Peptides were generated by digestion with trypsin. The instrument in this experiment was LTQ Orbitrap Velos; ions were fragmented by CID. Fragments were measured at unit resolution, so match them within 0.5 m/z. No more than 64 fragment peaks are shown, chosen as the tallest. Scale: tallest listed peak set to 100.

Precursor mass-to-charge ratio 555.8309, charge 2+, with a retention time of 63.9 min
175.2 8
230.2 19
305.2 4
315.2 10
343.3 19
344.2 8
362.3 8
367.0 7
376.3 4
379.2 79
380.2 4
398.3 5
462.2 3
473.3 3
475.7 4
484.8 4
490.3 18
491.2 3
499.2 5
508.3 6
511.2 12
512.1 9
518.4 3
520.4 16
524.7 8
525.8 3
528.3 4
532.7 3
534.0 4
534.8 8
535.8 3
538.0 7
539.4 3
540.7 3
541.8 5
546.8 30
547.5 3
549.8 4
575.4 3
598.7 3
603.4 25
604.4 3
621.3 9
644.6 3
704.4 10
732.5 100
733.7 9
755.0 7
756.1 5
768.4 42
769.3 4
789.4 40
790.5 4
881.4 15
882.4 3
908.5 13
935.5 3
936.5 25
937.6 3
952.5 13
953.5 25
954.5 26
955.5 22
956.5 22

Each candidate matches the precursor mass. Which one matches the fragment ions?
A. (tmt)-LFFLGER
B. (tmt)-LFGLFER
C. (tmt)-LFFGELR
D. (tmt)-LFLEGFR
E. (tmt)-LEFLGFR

D. Count of matched b and y ions: 6 for A, 7 for B, 6 for C, 11 for D and 7 for E.

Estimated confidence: very high
What each peak is: 732.5 [b4], 379.2 [y3], 768.4 [y6], 789.4 [b5], 546.8 [precursor-H2O++], 936.5 [b6], 603.4 [b3], 343.3 [b1], 490.3 [b2], 908.5 [a6], 704.4 [a4], 315.2 [a1], 621.3 [y5], 175.2 [y1], 362.3 [y3-NH3], 508.3 [y4], 790.5 [b5 M+1], 305.2 [y2-NH3], 769.3 [y6 M+1], 380.2 [y3 M+1], 575.4 [a3], 937.6 [b6 M+1]